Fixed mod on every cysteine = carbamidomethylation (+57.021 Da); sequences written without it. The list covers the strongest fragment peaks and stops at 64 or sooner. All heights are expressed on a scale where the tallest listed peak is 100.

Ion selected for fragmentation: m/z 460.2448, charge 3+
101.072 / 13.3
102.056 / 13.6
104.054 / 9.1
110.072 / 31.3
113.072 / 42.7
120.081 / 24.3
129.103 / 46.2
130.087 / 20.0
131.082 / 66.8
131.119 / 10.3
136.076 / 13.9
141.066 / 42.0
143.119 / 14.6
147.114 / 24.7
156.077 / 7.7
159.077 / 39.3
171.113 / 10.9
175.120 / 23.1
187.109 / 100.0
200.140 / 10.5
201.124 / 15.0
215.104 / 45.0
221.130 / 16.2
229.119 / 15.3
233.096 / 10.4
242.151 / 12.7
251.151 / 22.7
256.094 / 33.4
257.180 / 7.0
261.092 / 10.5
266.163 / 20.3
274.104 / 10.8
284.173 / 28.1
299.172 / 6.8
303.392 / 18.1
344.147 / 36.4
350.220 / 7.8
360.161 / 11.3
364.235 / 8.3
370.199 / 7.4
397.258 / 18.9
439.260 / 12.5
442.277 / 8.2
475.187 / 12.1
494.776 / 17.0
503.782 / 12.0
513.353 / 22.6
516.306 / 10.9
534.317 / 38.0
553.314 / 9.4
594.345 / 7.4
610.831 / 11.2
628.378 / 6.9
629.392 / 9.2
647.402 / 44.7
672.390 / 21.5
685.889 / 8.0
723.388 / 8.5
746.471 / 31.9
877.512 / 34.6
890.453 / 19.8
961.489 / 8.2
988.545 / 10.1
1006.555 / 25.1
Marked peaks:
147.114  y1
284.173  y2
397.258  y3
534.317  y4
647.402  y5
746.471  y6
877.512  y7
439.260  y7++
1006.555  y8
503.782  y8++
553.314  y9++
610.831  y10++
159.077  b2
274.104  b3
129.103  y1-H2O
130.087  y1-NH3
266.163  y2-H2O
516.306  y4-H2O
988.545  y8-H2O
494.776  y8-H2O++
141.066  b2-H2O
256.094  b3-H2O
131.082  a2
187.109  internal DV-CO
201.124  internal VE-CO
215.104  internal DV
229.119  internal VE
233.096  internal EM-CO
251.151  internal LH
261.092  internal EM
344.147  internal DVE
350.220  internal VLH
360.161  internal VEM
364.235  internal LHL
475.187  internal DVEM
102.056  Imm-E
104.054  Imm-M
110.072  Imm-H
Interpretation: GTDVEMVLHLHK, probability 99%
Modified residues: none; Formula: C60H99N17O18S; Monoisotopic mass: 1377.7075 Da; Mass error: +3.7 ppm; Cleavages seen: 10 of 11; Protein's organism: Drosophila melanogaster; Order not fixed by the main ion series: G1-T2

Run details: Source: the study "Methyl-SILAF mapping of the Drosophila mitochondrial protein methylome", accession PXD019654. The sample was obtained from Drosophila melanogaster. The proteins underwent trypsin digestion. Tandem mass spectra were obtained by HCD.